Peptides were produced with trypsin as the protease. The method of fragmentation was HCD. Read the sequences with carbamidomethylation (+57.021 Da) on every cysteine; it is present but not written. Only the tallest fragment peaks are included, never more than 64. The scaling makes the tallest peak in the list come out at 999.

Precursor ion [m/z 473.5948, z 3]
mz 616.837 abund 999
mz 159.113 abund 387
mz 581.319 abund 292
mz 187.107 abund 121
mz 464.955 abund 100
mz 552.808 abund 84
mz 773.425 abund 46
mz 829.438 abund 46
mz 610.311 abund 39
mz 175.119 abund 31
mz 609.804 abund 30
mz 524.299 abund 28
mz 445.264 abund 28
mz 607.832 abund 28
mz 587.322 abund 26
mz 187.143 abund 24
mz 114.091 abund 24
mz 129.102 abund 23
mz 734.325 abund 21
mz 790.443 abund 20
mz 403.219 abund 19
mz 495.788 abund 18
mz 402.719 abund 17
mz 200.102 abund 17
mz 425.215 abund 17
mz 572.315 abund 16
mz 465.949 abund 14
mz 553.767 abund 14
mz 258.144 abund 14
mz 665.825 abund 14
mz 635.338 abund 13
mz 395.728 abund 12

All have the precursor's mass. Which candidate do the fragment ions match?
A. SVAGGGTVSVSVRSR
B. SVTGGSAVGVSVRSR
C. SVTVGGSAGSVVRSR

A
b and y ion matches: 11 for A, 3 for B and 3 for C.

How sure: almost certain, 99%
Peaks accounted for: a2 159.113, y1 175.119, b2 187.107, b3 258.144, y7(2+) 395.728, y8(2+) 445.264, y9(2+) 495.788, y10(2+) 524.299, y11(2+) 552.808, y12-H2O(2+) 572.315, y12(2+) 581.319, y5-NH3 587.322, y13-H2O(2+) 607.832, y13(2+) 616.837, y7-NH3 773.425, y7 790.443